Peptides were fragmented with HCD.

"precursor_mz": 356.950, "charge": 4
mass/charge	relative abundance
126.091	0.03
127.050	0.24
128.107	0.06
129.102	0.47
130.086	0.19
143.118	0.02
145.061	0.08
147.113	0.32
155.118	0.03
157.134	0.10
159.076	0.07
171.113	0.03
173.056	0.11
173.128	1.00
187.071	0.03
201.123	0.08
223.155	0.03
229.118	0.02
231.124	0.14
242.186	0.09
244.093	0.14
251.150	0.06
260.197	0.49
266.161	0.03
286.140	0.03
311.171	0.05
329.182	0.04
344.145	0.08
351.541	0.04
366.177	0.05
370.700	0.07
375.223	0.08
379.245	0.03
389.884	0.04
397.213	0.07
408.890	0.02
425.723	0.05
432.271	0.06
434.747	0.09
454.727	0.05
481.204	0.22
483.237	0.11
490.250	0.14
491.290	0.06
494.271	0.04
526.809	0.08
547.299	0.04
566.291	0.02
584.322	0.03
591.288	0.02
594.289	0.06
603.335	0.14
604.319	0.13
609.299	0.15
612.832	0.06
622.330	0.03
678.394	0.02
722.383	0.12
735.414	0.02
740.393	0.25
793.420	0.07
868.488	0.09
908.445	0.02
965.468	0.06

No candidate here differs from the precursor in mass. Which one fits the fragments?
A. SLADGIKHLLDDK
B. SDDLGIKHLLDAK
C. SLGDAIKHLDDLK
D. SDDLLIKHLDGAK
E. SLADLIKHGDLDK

SLGDAIKHLDDLK, listed as C.

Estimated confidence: secure
Fragment matches: 129.102 is y1-H2O, 130.086 is y1-NH3, 143.118 is internal LG-CO, 145.061 is internal GD-CO, 147.113 is y1, 159.076 is internal DA-CO, 171.113 is internal LG, 173.056 is internal GD, 173.128 is a2, 187.071 is internal DA, 201.123 is b2, 223.155 is internal HL-CO, 229.118 is internal LD, 242.186 is y2-H2O, 244.093 is internal GDA, 251.150 is internal HL, 260.197 is y2, 266.161 is internal KH, 286.140 is internal LGD, 344.145 is internal LDD, 351.541 is y9³⁺, 366.177 is internal HLD, 370.700 is y6²⁺, 375.223 is y3, 379.245 is internal IKH, 389.884 is y10³⁺, 408.890 is y11³⁺, 434.747 is y7²⁺, 481.204 is internal HLDD, 490.250 is y4, 491.290 is y8²⁺, 494.271 is internal KHLD, 526.809 is y9²⁺, 584.322 is y10²⁺, 603.335 is y5, 604.319 is y11-NH3²⁺, 612.832 is y11²⁺, 722.383 is y6-H2O, 740.393 is y6, 868.488 is y7